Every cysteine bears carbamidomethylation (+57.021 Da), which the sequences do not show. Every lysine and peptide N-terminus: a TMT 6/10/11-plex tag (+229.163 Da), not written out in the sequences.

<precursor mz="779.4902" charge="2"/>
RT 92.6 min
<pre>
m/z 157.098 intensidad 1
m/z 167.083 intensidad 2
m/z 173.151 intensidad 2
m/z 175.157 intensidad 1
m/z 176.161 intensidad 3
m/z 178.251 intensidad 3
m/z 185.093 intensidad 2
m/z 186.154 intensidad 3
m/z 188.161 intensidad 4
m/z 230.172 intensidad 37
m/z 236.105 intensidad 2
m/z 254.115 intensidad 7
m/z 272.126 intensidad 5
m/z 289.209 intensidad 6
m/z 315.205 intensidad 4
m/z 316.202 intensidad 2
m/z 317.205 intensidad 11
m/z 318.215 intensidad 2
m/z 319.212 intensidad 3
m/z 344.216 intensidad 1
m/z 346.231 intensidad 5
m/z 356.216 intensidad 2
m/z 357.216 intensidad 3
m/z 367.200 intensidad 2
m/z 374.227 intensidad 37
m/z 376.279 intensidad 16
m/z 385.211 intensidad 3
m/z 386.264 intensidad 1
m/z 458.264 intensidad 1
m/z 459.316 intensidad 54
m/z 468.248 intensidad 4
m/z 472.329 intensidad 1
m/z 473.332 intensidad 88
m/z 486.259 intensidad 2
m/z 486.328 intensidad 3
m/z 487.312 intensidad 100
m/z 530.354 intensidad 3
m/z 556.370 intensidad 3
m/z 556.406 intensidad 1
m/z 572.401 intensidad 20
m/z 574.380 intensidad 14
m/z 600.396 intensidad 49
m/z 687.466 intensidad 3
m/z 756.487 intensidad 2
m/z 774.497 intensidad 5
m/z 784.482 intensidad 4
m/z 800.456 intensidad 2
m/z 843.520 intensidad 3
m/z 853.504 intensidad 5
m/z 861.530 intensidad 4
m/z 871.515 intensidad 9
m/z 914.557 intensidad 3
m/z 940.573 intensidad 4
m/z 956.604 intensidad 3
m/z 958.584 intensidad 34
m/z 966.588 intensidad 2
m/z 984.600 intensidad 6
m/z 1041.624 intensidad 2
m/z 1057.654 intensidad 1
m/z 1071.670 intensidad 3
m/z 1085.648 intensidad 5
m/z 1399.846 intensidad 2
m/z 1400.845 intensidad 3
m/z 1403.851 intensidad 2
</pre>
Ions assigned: 376.28 = y1, 473.33 = y2, 574.38 = y3, 687.47 = y4, 774.50 = y5, 861.53 = y6, 958.58 = y7, 1071.67 = y8, 317.21 = b1, 374.23 = b2, 487.31 = b3, 600.40 = b4, 784.48 = b6, 871.52 = b7, 984.60 = b8, 1085.65 = b9, 556.37 = y3-H2O, 756.49 = y5-H2O, 843.52 = y6-H2O, 940.57 = y7-H2O, 356.22 = b2-H2O, 853.50 = b7-H2O, 966.59 = b8-H2O, 289.21 = a1, 346.23 = a2, 459.32 = a3, 572.40 = a4, 956.60 = a8, 1057.65 = a9, 157.10 = int PS-CO, 167.08 = int PS-H2O, 185.09 = int PS, 254.12 = int PSS-H2O, 272.13 = int PSS, 385.21 = int IPSS, 486.26 = int PSSLT, 230.17 = whole tag
Peptide call: SGLIPSSLTPK
Confidence in the match: 0.99
Modified residues: only the fixed ones | Bonds covered: 10 of 10 | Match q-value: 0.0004 | Source protein: Penicillin-binding protein 1A (Dhaf_0235, B8G0N4) | Precursor neutral mass: 1556.966 Da

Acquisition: Organism: Desulfitobacterium hafniense DCB-2. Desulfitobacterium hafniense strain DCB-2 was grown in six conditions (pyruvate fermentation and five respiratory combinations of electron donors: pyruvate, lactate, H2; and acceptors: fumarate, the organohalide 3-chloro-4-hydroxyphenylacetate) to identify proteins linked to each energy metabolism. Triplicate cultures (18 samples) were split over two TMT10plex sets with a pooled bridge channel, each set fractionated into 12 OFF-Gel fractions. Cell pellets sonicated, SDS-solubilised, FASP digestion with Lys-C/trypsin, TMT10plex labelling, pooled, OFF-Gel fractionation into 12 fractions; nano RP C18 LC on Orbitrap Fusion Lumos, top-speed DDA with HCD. Sample conditions: strain: DCB-2; material: cells; extract: OFF-Gel peptide fraction; fraction: 12. Proteolysis was carried out with trypsin. Fragment spectra were generated by HCD and measured on Orbitrap Fusion Lumos.